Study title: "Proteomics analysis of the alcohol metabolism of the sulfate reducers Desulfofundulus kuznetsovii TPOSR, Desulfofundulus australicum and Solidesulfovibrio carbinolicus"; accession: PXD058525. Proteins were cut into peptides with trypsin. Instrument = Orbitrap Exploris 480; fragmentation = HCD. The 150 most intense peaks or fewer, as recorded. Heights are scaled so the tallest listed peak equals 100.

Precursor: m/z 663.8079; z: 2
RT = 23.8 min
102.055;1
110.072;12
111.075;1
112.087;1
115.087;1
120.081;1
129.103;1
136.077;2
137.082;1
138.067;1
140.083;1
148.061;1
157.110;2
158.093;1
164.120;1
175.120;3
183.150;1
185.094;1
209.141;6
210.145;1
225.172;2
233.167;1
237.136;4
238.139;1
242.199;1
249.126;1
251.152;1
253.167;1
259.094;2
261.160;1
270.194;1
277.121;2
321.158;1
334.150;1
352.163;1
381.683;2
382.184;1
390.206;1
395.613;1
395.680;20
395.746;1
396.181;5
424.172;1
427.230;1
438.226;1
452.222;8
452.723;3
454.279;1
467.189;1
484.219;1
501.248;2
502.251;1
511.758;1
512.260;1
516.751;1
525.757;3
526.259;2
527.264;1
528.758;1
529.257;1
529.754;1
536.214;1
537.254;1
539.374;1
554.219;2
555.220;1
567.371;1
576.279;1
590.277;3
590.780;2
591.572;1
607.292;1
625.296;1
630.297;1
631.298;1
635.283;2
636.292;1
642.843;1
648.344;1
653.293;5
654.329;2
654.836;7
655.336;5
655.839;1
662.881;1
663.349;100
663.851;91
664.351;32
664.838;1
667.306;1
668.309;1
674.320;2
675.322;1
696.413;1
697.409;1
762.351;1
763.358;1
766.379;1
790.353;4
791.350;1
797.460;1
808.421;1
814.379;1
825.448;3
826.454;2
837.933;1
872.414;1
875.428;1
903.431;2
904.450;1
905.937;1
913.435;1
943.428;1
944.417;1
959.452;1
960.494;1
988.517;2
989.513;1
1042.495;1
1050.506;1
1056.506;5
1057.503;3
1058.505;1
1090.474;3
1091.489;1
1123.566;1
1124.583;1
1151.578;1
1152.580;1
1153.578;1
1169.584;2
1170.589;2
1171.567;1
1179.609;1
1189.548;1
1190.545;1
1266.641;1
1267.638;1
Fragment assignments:
imm. E	102.055
imm. H	110.072
imm. H isotope	111.075
imm. F	120.081
y1	148.061
a2	209.141
a2 isotope	210.145
internal LF-28	233.167
b2	237.136
b2 isotope	238.139
internal FE-28	249.126
internal HL	251.152
y2-18	259.094
internal LF	261.160
internal FE	277.121
b3-18	334.150
b3	352.163
internal LFE	390.206
b7^2+	395.680
b7^2+ isotope	396.181
y3	424.172
b8^2+	452.222
b8^2+ isotope	452.723
b4	467.189
b9-18^2+	516.751
b9^2+	525.757
b9^2+ isotope	526.259
internal HLFE	527.264
b5-18	536.214
y4	537.254
b5	554.219
b5 isotope	555.220
b10^2+	590.277
b10^2+ isotope	590.780
a6	625.296
b6-18	635.283
b6	653.293
y5	674.320
y5 isotope	675.322
b7	790.353
b7 isotope	791.350
b8	903.431
b9	1050.506
y9	1090.474
y10	1189.548
y10 isotope	1190.545
Peptide call: HVDDSVHLFEE
Estimated confidence: firm
From protein: Adenylyl-sulfate reductase subunit alpha (aprA, A0A4P6HRV0)
Position in protein: 112-122
Cleavage: one end was not made by the enzyme